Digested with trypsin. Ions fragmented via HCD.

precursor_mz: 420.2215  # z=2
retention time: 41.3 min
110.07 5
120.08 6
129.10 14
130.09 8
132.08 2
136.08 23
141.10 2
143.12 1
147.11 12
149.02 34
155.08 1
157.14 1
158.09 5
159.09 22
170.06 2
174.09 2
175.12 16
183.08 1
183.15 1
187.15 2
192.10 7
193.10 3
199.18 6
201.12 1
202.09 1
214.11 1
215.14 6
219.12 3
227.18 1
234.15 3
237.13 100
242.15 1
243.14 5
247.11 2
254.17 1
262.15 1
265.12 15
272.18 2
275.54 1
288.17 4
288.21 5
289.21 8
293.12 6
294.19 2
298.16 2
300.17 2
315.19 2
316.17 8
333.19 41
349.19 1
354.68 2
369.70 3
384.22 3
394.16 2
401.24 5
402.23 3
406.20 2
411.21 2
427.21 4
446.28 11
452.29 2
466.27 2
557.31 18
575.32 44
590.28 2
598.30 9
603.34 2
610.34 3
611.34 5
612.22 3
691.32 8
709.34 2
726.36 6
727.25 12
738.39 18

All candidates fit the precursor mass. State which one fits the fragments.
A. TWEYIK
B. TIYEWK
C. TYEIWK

C
For the b and y ions, the match counts are 3 for A, 5 for B and 8 for C.

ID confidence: confident
What each peak is: 147.11 is y1, 333.19 is y2, 446.28 is y3, 575.32 is y4, 738.39 is y5, 369.70 is y5++, 265.12 is b2, 394.16 is b3, 129.10 is y1-H2O, 130.09 is y1-NH3, 315.19 is y2-H2O, 316.17 is y2-NH3, 557.31 is y4-H2O, 247.11 is b2-H2O, 237.13 is a2, 411.21 is precursor-H2O++, 215.14 is EI-CO internal, 243.14 is EI internal, 293.12 is YE internal, 300.17 is IW internal, 136.08 is immonium Y, 159.09 is immonium W